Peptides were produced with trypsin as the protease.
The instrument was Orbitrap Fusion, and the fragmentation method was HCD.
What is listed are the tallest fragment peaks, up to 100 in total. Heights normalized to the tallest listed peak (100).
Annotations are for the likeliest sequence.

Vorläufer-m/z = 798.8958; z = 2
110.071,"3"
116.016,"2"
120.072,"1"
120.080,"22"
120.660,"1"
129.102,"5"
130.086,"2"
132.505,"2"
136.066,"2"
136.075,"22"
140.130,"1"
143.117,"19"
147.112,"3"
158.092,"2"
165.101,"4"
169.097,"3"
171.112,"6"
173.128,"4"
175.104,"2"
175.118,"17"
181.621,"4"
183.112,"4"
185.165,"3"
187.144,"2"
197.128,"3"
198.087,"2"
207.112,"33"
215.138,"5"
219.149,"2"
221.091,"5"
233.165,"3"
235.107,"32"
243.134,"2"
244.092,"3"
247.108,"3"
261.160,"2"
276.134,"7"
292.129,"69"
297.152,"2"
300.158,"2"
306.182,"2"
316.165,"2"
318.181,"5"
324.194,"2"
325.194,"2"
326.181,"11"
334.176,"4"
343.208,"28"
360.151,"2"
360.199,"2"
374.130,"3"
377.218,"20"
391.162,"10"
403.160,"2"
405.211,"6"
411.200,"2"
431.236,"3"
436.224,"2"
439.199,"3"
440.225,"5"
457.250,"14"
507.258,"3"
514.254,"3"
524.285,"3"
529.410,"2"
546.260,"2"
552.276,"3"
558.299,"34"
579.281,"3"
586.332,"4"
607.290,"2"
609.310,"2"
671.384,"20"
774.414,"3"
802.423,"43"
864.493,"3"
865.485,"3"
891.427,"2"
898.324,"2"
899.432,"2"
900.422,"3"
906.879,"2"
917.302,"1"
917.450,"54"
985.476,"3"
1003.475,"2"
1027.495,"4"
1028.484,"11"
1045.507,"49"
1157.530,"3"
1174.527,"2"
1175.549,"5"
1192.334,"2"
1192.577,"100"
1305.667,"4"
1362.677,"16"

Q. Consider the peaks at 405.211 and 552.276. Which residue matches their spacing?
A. Taking the difference yields 147.065, in agreement with phenylalanine (F), residue mass 147.068.

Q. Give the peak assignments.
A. 175.118 y1 +R | 343.208 y3 +PA | 457.250 y4 +N | 558.299 y5 +T | 671.384 y6 +I | 802.423 y7 +M | 917.450 y8 +D | 1045.507 y9 +Q | 1192.577 y10 +F | 1305.667 y11 +I | 1362.677 y12 +G | 235.107 b2 +AY | 292.129 b3 +G | 405.211 b4 +I | 552.276 b5 +F | 158.092 y1-NH3 | 326.181 y3-NH3 | 440.225 y4-NH3 | 899.432 y8-H2O | 900.422 y8-NH3 | 1027.495 y9-H2O | 1028.484 y9-NH3 | 514.254 y9-H2O++ | 1175.549 y10-NH3 | 207.112 a2 | 377.218 a4 | 524.285 a5 | 143.117 int. GI-CO | 169.097 int. PA | 171.112 int. GI | 187.144 int. IT-CO | 197.128 int. IT-H2O | 215.138 int. IT | 221.091 int. YG | 233.165 int. IF-CO | 244.092 int. QD | 261.160 int. IF | 276.134 int. FQ | 318.181 int. GIF | 334.176 int. YGI | 391.162 int. FQD | 120.080 Imm-F | 136.075 Imm-Y

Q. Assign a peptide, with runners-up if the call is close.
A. AYGIFQDMITNPAR
P(correct): 99%
Runners-up: none found

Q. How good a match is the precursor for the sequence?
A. By calculation the m/z is 798.8956, which means an error of +0.3 ppm.